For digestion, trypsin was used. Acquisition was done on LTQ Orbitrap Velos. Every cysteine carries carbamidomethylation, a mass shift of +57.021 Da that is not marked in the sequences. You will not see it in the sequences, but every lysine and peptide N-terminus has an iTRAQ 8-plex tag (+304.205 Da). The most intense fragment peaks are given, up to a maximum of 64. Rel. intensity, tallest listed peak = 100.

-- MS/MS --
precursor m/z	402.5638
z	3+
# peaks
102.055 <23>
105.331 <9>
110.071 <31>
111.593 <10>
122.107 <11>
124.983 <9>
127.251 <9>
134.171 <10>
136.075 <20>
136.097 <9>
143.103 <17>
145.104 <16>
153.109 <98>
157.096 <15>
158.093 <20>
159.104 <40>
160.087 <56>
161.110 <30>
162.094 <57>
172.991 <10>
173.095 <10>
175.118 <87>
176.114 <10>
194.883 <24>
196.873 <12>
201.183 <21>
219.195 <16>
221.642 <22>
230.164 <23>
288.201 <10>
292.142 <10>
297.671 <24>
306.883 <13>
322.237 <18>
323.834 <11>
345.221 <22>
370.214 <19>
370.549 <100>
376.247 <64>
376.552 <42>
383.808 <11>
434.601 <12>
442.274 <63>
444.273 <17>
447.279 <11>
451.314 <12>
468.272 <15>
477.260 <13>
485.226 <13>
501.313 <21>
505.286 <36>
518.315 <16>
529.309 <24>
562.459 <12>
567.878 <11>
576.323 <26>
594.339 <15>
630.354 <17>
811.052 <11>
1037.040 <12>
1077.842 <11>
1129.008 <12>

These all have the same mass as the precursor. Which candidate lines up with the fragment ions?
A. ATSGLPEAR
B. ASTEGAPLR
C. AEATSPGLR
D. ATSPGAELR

Answer: C (AEATSPGLR). For the b and y ions, the match counts are 2 for A, 3 for B, 10 for C and 3 for D.

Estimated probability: 99%
Assignments: 175.118 [y1], 288.201 [y2], 345.221 [y3], 442.274 [y4], 221.642 [y4++], 529.309 [y5], 630.354 [y6], 376.247 [b1], 505.286 [b2], 576.323 [b3], 158.093 [y1-NH3], 102.055 [E immonium]